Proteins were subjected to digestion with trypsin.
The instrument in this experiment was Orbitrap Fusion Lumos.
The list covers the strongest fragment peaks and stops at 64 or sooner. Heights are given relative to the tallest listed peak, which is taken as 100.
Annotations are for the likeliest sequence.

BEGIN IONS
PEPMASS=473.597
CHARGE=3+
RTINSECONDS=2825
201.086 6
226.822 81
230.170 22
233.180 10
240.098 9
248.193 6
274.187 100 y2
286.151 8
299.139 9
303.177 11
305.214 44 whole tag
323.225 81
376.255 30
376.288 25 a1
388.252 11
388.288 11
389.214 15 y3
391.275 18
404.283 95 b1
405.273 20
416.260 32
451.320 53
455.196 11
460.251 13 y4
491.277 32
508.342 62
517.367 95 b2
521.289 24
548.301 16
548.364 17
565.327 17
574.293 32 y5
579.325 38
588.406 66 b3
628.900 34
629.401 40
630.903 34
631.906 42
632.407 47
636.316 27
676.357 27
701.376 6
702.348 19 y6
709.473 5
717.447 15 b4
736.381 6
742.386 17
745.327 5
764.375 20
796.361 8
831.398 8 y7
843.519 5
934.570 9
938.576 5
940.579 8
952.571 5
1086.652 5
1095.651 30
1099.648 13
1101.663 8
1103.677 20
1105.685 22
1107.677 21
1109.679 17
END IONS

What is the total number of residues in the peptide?
10 residues.

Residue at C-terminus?
R, that is, arginine.

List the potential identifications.
(+304.21)-VLAEQNADVR
Confidence: high
Could also be: none close

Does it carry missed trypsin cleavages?
No missed sites.

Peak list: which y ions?
y2, y3, y4, y5, y6 and y7.